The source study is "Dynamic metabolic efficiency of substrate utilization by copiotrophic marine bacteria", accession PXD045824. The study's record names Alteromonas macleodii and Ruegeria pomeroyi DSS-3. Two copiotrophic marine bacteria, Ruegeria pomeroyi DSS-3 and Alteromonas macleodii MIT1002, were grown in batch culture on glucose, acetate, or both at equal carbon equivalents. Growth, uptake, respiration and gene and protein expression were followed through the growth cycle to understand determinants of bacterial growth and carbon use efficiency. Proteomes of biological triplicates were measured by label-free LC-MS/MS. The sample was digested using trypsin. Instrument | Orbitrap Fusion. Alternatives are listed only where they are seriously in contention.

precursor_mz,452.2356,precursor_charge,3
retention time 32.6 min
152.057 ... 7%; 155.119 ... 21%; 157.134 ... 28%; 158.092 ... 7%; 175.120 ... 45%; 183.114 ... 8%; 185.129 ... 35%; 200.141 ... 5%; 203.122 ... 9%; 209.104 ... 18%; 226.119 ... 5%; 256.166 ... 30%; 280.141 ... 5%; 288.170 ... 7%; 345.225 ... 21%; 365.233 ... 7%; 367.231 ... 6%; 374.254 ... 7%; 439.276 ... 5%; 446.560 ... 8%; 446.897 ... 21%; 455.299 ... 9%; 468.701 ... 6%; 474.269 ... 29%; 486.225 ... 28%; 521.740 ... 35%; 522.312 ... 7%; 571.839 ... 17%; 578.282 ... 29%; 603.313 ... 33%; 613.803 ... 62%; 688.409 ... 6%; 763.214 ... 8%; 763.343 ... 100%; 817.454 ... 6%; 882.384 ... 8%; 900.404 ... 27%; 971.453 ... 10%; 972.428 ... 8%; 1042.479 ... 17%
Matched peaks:
y1 +R 175.120
y3 +AV 345.225
y4 +E 474.269
y5 +E 603.313
y6 +C(cam) 763.343
y7 +H 900.404
y8 +A 971.453
y8^2 486.225
y9 +A 1042.479
y9^2 521.740
y10^2 +L 578.282
y11^2 +A 613.803
b2 +KA 200.141
b5 +LAA 455.299
y1-NH3 158.092
y7-H2O 882.384
b2-NH3 183.114
b4-NH3 367.231
b6-NH3^2 288.170
parent-NH3^3 446.560
internal-AL-CO 157.134
internal-AL 185.129
internal-AH 209.104
internal-ALA 256.166
internal-AAH 280.141
Call: KALAAHC(cam)EEAVR, near certain
Precursor mass error: +2.0 ppm; Bonds covered: 10 of 11; Observed mass: 1353.685 Da